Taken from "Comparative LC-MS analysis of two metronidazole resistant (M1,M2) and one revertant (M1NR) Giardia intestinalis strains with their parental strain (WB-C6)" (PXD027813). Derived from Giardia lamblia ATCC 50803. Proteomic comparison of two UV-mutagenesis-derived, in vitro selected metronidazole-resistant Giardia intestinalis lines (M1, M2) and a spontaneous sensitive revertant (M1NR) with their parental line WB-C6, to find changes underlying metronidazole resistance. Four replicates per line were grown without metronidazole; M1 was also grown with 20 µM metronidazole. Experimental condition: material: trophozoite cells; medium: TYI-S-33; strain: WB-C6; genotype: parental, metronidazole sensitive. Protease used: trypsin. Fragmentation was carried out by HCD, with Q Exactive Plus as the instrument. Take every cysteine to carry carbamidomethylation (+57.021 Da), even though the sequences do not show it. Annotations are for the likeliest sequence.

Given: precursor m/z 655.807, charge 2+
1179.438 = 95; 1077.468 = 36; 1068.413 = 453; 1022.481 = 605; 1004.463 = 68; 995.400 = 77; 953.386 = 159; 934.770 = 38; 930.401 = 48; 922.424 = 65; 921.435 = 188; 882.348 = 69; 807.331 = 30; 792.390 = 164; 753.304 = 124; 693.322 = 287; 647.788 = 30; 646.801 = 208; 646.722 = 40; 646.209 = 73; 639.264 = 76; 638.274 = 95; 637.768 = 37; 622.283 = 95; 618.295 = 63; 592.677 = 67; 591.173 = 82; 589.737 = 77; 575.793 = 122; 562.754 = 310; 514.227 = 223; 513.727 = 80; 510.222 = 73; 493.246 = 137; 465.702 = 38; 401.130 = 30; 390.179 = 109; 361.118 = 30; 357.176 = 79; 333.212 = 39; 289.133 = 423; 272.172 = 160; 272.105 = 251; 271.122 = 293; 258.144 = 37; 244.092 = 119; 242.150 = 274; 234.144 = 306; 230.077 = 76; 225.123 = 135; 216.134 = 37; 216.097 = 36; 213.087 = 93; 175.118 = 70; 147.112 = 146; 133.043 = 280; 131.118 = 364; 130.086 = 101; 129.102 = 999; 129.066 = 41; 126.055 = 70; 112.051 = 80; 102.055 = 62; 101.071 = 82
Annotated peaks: y1 +K = 147.112, y2 +S = 234.144, y3 +V = 333.212, y4 +C = 493.246, y5 +E = 622.283, y6 +A = 693.322, y7 +V = 792.390, y8 +E = 921.435, y9 +T = 1022.481, y10++ +K = 575.793, b2 +CK = 289.133, b3 +T = 390.179, b5 +EV = 618.295, b9 = 1077.468, y1-H2O = 129.102, y1-NH3 = 130.086, y2-H2O = 216.134, y9-H2O = 1004.463, b2-H2O = 271.122, b2-NH3 = 272.105, a1 = 133.043, parent-H2O++ = 646.801, internal AEC = 361.118, imm. E = 102.055
Potential peptides: {"CKTEVAECVSK": "high"}
Mods: only the fixed ones
Molecular formula: C52H91N15O20S2
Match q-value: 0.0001
Species: Giardia intestinalis
Measured neutral mass: 1309.599 Da
Stretches of unproven order: none